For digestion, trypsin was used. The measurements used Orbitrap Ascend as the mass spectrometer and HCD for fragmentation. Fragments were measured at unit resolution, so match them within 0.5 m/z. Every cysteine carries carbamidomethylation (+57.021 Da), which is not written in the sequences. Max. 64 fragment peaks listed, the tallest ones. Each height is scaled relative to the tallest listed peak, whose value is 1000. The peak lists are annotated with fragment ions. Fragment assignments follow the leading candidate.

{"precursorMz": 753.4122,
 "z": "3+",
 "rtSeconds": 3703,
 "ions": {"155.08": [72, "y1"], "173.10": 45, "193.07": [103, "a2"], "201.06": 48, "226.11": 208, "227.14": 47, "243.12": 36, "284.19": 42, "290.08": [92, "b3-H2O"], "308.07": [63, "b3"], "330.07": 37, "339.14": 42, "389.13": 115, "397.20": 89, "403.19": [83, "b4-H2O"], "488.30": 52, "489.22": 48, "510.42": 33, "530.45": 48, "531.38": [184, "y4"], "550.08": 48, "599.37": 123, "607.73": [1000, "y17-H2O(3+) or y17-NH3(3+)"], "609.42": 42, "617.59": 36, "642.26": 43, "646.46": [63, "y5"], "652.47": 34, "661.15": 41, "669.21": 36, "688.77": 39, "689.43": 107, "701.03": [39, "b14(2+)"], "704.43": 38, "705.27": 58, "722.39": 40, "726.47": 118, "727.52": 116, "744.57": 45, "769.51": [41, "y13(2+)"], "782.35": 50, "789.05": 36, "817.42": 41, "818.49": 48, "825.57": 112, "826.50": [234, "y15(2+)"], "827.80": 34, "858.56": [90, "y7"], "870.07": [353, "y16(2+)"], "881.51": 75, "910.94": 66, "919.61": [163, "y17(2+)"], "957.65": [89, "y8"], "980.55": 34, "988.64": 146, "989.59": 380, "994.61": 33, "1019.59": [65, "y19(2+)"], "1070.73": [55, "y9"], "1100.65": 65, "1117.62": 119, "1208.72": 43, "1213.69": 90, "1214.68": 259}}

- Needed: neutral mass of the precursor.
  Multiplying (m/z − 1.00728) by 3 gives a neutral mass of 2257.215 Da.

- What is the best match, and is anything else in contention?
  1. GYSLVSGGTDNHLVLVDLR[Label:13C(6)15N(4)]PK[Label:13C(6)15N(2)]	99%

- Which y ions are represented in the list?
  y1, y4, y5, y7, y8, y9, y13, y15, y16, y17 and y19.

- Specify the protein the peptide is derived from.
  Serine hydroxymethyltransferase, mitochondrial (SHMT2, P34897), residues 369 to 389.

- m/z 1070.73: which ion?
  That peak, m/z 1070.73, is y9: the last 9 residues (LVLVDLRPK), charge 1+.